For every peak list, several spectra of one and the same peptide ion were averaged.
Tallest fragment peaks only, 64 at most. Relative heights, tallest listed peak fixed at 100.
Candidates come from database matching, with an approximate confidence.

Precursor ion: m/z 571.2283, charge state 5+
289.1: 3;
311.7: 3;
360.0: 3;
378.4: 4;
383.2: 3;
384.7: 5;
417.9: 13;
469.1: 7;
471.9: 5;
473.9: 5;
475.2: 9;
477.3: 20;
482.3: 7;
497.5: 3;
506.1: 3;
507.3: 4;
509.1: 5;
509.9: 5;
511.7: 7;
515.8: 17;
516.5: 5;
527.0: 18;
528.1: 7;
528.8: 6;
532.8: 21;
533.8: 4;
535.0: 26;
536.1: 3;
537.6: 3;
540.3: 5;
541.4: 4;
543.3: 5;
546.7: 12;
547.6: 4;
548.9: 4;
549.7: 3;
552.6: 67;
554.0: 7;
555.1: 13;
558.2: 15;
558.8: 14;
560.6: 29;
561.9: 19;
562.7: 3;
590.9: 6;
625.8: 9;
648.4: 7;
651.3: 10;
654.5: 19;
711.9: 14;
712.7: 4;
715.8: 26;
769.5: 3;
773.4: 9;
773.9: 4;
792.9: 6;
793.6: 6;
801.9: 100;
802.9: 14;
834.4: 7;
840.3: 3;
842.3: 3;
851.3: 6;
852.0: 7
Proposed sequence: HQGHHDEDDDDEDGVSTEGEHQAHR (99%)
Modified residues: none
Explained intensity: 40%
Bond coverage: 8 of 24
Order not shown by the fragments: H1-D11, V15-S16, T17-E18, G19-E20, H21-Q22, A23-R25
What each peak is:
289.1: 3 ?;
311.7: 3 ?;
360.0: 3 ?;
378.4: 4 ?;
383.2: 3 y3;
384.7: 5 ?;
417.9: 13 y7^2;
469.1: 7 ?;
471.9: 5 ?;
473.9: 5 ?;
475.2: 9 y13^3;
477.3: 20 ?;
482.3: 7 ?;
497.5: 3 ?;
506.1: 3 ?;
507.3: 4 ?;
509.1: 5 ?;
509.9: 5 ?;
511.7: 7 ?;
515.8: 17 ?;
516.5: 5 ?;
527.0: 18 ?;
528.1: 7 ?;
528.8: 6 ?;
532.8: 21 y9^2;
533.8: 4 ?;
535.0: 26 b14^3;
536.1: 3 ?;
537.6: 3 ?;
540.3: 5 ?;
541.4: 4 ?;
543.3: 5 ?;
546.7: 12 ?;
547.6: 4 ?;
548.9: 4 ?;
549.7: 3 ?;
552.6: 67 ?;
554.0: 7 ?;
555.1: 13 ?;
558.2: 15 ?;
558.8: 14 ?;
560.6: 29 ?;
561.9: 19 ?;
562.7: 3 ?;
590.9: 6 ?;
625.8: 9 y11^2;
648.4: 7 y5;
651.3: 10 b11^2;
654.5: 19 y12^2;
711.9: 14 y13^2;
712.7: 4 ?;
715.8: 26 b12^2;
769.5: 3 ?;
773.4: 9 b13^2;
773.9: 4 ?;
792.9: 6 ?;
793.6: 6 ?;
801.9: 100 b14^2;
802.9: 14 ?;
834.4: 7 y7;
840.3: 3 ?;
842.3: 3 ?;
851.3: 6 ?;
852.0: 7 ?

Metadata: This one is from Rattus norvegicus. Peptides were fragmented with CID. The fragment scans are low resolution (about ±0.5 m/z).